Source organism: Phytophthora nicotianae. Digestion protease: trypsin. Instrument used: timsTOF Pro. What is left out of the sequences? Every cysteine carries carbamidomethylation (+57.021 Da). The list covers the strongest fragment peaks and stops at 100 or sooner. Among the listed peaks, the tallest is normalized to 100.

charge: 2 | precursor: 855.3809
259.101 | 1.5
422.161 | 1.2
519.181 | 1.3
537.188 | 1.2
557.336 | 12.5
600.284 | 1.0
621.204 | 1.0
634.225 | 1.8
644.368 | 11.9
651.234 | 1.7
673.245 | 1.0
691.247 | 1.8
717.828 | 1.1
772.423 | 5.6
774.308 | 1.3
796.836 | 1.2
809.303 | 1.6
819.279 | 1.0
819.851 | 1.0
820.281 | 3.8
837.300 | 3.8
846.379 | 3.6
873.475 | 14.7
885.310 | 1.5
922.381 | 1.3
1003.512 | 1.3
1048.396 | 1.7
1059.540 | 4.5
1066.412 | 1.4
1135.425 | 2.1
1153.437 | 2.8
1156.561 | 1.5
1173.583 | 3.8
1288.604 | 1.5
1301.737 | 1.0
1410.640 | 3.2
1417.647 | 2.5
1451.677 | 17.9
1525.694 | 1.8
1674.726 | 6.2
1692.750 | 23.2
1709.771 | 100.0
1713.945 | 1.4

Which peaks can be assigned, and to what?
y_5 557.336, y_6 +S 644.368, y_7 +Q 772.423, y_8 +T 873.475, y_10 +GE 1059.540, y_11 +N 1173.583, y_12 +D 1288.604, y_13 +Y 1451.677, b_3 +EEY 422.161, b_4 +D 537.188, b_5 +N 651.234, b_7 +GE 837.300, b_9 +TQ 1066.412, b_10 +S 1153.437, y_11-17 1156.561, y_13-17(2+) 717.828, b_4-18 519.181, b_7-18 819.279, b_7-17 820.281, b_9-18 1048.396, b_10-18 1135.425, a_7 809.303, p-18(2+) 846.379, p 1709.771

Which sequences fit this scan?
* EEYDNGETQSPLEAK (99%)